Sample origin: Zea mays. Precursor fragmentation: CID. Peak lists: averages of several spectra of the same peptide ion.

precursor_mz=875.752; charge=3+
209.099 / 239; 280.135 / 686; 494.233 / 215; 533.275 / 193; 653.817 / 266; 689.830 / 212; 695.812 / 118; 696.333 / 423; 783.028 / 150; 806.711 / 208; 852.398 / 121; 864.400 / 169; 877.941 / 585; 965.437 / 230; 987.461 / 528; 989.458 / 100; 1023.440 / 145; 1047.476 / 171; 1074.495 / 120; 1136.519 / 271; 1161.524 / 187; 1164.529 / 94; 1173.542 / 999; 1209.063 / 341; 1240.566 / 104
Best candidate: AHAPGVYPDDLVAASSSPGGGDKDVDK
Confidence: 90%
Modifications: none
Chemical formula: C112H173N31O42
Calculated mass: 2624.2354 Da
Bonds covered: 11 of 26
Stretches of unproven order: A1-H2, P4-V6, P8-D10, A14-S15, P18-K27
Identified fragments: b2 (209.099), b3 (280.135), y10++ (494.233), b6 (533.275), b13++ (653.817), y15++ (695.812), b7 (696.333), y20++ (965.437), y10 (987.461), b10 (1023.440), y11 (1074.495), b11 (1136.519), y12 (1161.524), y24-H2O++ (1164.529), y24++ (1173.542), y25++ (1209.063)